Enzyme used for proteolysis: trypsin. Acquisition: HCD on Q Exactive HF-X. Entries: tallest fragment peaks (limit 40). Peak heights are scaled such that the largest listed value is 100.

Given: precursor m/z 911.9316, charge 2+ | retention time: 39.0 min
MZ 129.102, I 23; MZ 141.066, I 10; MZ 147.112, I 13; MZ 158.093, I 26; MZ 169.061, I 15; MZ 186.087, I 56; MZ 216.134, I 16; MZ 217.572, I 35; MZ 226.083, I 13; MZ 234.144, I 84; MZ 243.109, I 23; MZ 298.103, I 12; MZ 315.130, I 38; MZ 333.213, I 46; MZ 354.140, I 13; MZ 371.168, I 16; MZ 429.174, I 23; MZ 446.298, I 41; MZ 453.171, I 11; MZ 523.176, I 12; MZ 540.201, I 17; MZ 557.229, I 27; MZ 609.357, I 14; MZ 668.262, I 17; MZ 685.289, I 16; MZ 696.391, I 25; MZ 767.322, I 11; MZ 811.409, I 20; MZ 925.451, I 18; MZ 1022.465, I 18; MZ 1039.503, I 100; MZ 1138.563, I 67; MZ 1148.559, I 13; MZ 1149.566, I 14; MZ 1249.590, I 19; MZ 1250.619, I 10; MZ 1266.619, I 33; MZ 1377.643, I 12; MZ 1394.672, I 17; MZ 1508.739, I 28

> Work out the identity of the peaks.
* 147.112 = y1 +K
* 234.144 = y2 +S
* 333.213 = y3 +V
* 446.298 = y4 +L
* 609.357 = y5 +Y
* 696.391 = y6 +S
* 811.409 = y7 +D
* 925.451 = y8 +N
* 1039.503 = y9 +N
* 1138.563 = y10 +V
* 1266.619 = y11 +Q
* 1394.672 = y12 +Q
* 1508.739 = y13 +N
* 186.087 = b2 +NA
* 315.130 = b3 +E
* 429.174 = b4 +N
* 557.229 = b5 +Q
* 685.289 = b6 +Q
* 129.102 = y1-H2O
* 216.134 = y2-H2O
* 1022.465 = y9-NH3
* 1249.590 = y11-NH3
* 1377.643 = y12-NH3
* 169.061 = b2-NH3
* 298.103 = b3-NH3
* 540.201 = b5-NH3
* 668.262 = b6-NH3
* 767.322 = b7-NH3
* 158.093 = a2
* 243.109 = int. NQ
* 371.168 = int. NQQ

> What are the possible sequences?
NAENQQVNNDSYLVSK [99%]

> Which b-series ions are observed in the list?
b2, b3, b4, b5 and b6.